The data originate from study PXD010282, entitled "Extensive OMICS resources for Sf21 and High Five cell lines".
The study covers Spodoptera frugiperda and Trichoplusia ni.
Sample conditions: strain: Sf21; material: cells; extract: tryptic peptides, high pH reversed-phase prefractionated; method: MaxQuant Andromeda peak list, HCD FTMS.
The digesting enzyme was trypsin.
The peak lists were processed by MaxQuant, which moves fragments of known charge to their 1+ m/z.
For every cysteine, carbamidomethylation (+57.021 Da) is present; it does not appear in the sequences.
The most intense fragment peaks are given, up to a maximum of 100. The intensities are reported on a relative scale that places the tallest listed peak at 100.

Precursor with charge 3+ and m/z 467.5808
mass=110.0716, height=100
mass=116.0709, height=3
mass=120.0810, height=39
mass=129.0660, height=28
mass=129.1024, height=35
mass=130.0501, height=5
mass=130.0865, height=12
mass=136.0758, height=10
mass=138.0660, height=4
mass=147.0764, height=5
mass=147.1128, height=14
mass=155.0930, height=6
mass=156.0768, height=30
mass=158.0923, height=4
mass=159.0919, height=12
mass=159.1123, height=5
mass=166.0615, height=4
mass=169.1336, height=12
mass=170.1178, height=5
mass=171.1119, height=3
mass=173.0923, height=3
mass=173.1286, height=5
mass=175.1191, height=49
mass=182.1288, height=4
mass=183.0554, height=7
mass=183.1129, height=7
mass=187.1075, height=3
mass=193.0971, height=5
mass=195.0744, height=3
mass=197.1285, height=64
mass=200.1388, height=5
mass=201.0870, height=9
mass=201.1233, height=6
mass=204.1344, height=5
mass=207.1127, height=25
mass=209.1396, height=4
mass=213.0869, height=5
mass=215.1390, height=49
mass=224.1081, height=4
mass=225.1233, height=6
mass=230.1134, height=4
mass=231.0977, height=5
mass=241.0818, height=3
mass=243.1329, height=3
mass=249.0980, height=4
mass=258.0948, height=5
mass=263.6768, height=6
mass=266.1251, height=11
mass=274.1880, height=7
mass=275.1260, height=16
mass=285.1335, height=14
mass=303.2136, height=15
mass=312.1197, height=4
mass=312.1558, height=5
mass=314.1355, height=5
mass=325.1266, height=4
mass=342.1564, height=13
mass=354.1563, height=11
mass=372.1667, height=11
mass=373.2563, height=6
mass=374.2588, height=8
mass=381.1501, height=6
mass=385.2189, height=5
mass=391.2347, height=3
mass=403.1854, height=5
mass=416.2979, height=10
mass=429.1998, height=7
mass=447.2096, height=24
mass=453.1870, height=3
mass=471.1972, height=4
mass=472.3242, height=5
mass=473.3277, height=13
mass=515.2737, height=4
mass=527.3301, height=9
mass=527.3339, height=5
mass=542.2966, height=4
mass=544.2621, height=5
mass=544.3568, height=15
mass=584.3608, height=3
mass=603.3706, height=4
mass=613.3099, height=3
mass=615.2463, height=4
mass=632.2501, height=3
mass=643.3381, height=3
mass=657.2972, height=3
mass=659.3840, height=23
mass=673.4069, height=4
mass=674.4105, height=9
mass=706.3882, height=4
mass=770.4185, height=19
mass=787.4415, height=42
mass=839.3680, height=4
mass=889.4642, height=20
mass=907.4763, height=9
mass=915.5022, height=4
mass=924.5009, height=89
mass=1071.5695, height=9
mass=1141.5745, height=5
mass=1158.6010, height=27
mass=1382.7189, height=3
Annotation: 175.12 (y1 +R), 303.21 (y2 +K), 416.30 (y3 +I), 544.36 (y4 +Q), 659.38 (y5 +D), 787.44 (y6 +Q), 924.50 (y7 +H), 1071.57 (y8 +F), 1158.60 (y9 +S), 243.13 (b2 +EI), 158.09 (y1-NH3), 200.14 (y3-NH3^2+), 527.33 (y4-NH3), 770.42 (y6-NH3), 385.22 (y6-H2O^2+), 907.48 (y7-NH3), 1141.57 (y9-NH3), 225.12 (b2-H2O), 312.16 (b3-H2O), 839.37 (b7-H2O), 215.14 (a2), 173.13 (int. IS-CO), 183.11 (int. IS-H2O), 201.12 (int. IS), 266.13 (int. HQ), 285.13 (int. FH), 354.16 (int. SFH-H2O), 372.17 (int. SFH), 381.15 (int. HQD), 110.07 (H immonium), 120.08 (F immonium)
Sequence: EISFHQDQIKR
Conf.: firm
Other possibilities: none close
Elemental formula: C61H97N19O19
Calculated monoisotopic mass: 1399.7208 Da
Cleavages seen: 9 of 10
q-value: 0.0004
Measured neutral mass: 1399.721 Da
Order not fixed by the main ion series: E1-I2